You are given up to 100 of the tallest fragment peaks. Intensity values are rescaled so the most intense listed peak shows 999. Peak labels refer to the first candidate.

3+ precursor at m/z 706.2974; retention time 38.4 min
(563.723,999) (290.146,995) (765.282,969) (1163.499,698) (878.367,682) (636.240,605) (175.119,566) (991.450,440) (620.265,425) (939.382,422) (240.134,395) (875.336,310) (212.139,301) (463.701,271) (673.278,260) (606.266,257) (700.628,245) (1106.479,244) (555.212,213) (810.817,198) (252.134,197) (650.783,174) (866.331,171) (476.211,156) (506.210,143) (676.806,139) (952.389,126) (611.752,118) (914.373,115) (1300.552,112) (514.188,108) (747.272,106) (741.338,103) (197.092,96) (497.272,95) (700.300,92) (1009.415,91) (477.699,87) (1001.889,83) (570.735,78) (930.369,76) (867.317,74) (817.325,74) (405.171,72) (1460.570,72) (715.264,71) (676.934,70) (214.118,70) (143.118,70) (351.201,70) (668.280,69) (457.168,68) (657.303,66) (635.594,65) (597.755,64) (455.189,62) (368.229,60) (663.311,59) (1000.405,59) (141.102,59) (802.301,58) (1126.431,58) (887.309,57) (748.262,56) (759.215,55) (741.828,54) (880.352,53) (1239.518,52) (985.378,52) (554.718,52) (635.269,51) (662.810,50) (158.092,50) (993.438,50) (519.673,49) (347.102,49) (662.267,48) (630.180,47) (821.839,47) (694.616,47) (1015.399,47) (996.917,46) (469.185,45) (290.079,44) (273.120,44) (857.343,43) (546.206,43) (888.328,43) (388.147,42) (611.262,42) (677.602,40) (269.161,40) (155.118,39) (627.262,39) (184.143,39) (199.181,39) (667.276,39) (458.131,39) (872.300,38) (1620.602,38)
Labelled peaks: no assignments
Suggested sequence: no peptide assigned
Neutral mass: 2115.870 Da

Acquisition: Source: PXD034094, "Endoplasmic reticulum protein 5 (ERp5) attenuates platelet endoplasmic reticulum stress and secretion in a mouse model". The specimen is from Mus musculus. Sample conditions: genotype: wild type; material: platelet releasate; treatment: thrombin 0.5 U/ml; time: 5 min; sex: male. Protein cleavage by trypsin. Tandem mass spectra were obtained on Q Exactive HF by means of HCD fragmentation.